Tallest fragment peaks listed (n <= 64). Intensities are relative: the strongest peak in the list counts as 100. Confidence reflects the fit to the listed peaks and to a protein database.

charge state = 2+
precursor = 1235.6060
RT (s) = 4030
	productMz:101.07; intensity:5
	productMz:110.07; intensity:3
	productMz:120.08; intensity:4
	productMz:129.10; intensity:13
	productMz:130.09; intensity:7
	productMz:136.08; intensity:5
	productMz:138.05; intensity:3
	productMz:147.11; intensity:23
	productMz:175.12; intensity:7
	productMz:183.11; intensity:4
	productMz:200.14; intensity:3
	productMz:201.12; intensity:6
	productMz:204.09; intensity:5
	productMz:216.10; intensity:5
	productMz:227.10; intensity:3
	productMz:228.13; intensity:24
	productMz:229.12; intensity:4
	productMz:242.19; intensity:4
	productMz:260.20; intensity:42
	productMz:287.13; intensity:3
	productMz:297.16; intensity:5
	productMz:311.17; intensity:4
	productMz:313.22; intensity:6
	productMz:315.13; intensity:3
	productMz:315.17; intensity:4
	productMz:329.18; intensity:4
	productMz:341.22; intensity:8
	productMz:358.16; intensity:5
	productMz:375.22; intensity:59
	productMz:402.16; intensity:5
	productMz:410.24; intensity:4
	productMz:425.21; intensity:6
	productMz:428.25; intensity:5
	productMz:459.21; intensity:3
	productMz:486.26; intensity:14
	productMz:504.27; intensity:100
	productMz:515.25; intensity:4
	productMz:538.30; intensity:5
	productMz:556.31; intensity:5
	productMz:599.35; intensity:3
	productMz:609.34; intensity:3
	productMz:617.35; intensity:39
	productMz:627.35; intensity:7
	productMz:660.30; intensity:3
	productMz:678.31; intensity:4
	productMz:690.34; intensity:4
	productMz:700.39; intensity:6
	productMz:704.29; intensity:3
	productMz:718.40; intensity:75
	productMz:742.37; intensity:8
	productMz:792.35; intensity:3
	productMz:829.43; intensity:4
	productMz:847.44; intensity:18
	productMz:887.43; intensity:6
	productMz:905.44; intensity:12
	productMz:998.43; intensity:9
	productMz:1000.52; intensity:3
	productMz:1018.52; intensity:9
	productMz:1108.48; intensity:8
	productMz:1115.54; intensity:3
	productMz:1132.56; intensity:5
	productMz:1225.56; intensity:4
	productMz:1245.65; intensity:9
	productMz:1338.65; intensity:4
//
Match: AGVLSQADYLNLVQC[Trioxidation]ETLEDLK - good, 90%
PTMs: trioxidation on C15 | Calculated monoisotopic mass: 2469.1945 Da | Error: +1.2 ppm | Bond coverage: 18 of 21 | Protein match: V-type proton ATPase subunit d 1 (Atp6v0d1, P51863) | Protein positions: 25-46 | Taxon: Mus musculus | Residues whose order the peaks leave open: A1-V3, V13-Q14
Labelled peaks: a2 at 101.07 | y1-H2O at 129.10 | y1-NH3 at 130.09 | immonium Y at 136.08 | y1 at 147.11 | internal LS-H2O at 183.11 | a3 at 200.14 | internal LS at 201.12 | internal SQ at 216.10 | b3 at 228.13 | internal DL at 229.12 | y2-H2O at 242.19 | y2 at 260.20 | internal SQA at 287.13 | internal LSQ-H2O at 311.17 | a4 at 313.22 | internal QAD at 315.13 | internal LSQ at 329.18 | b4 at 341.22 | internal LED at 358.16 | y3 at 375.22 | internal SQAD at 402.16 | b5-H2O at 410.24 | b5 at 428.25 | internal TLED at 459.21 | y4-H2O at 486.26 | y4 at 504.27 | b6-H2O at 538.30 | b6 at 556.31 | b7-H2O at 609.34 | y5 at 617.35 | b7 at 627.35 | y6-H2O at 700.39 | y6 at 718.40 | b8 at 742.37 | y7-H2O at 829.43 | y7 at 847.44 | b9-H2O at 887.43 | b9 at 905.44 | y8 at 998.43 | b10-H2O at 1000.52 | b10 at 1018.52 | y9-H2O at 1108.48 | b11-NH3 at 1115.54 | b11 at 1132.56 | y10 at 1225.56 | b12 at 1245.65 | y11 at 1338.65

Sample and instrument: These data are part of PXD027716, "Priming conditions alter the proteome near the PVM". Taxon: Mus musculus. The sample: strain: T. gondii ME49 expressing GFP and luciferase; material: bone marrow-derived dendritic cells; treatment: Toxoplasma gondii infection; time: 2 h post-infection. Proteins were subjected to digestion with trypsin. Instrument and fragmentation method: Q Exactive HF, HCD.